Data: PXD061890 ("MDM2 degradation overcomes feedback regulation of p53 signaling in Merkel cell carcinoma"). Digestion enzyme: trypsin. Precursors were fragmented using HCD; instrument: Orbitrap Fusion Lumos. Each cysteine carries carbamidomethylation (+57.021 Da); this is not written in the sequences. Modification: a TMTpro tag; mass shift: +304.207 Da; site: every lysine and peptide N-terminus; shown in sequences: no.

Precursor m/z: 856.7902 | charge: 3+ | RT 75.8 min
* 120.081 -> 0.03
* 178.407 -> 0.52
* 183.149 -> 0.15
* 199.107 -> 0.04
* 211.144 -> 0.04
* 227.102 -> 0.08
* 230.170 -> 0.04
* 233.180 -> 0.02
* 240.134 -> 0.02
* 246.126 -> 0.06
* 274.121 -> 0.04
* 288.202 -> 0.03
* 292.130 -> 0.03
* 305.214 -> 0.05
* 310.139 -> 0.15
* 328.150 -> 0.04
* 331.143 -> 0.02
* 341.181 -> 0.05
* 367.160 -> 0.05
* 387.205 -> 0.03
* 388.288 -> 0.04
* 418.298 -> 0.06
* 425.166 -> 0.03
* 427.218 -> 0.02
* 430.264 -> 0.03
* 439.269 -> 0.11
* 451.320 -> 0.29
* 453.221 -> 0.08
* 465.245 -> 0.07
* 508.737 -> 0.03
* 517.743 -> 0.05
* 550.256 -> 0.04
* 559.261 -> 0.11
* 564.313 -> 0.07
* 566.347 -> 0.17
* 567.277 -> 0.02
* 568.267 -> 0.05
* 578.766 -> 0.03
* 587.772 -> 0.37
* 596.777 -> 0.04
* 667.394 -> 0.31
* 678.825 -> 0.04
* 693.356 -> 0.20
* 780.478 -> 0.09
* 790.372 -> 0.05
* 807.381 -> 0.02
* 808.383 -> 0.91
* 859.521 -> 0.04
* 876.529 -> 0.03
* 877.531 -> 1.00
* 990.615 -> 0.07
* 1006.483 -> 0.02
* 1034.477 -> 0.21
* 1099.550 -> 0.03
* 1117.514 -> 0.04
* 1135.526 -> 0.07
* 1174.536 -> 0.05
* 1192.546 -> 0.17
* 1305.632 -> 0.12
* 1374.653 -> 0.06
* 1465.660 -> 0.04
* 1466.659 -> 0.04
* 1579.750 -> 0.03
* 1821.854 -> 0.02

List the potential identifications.
CVEDPETGLCLLPLTDK 99%

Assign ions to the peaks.
451.320 → y1
566.347 → y2
667.394 → y3
780.478 → y4
877.531 → y5
439.269 → y5++
990.615 → y6
465.245 → b1
564.313 → b2
693.356 → b3
808.383 → b4
1034.477 → b6
1135.526 → b7
1192.546 → b8
1305.632 → b9
1465.660 → b10
859.521 → y5-H2O
430.264 → y5-H2O++
790.372 → b4-H2O
1117.514 → b7-H2O
1174.536 → b8-H2O
1006.483 → a6
183.149 → internal LP-CO
199.107 → internal PE-CO
211.144 → internal LP
227.102 → internal PE
246.126 → internal LC-CO
274.121 → internal LC
310.139 → internal PET-H2O
328.150 → internal PET
331.143 → internal GLC
387.205 → internal LCL
427.218 → internal PLTD
305.214 → tag ion
1466.659 → b10 isotope

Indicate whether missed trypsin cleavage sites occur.
Zero missed sites.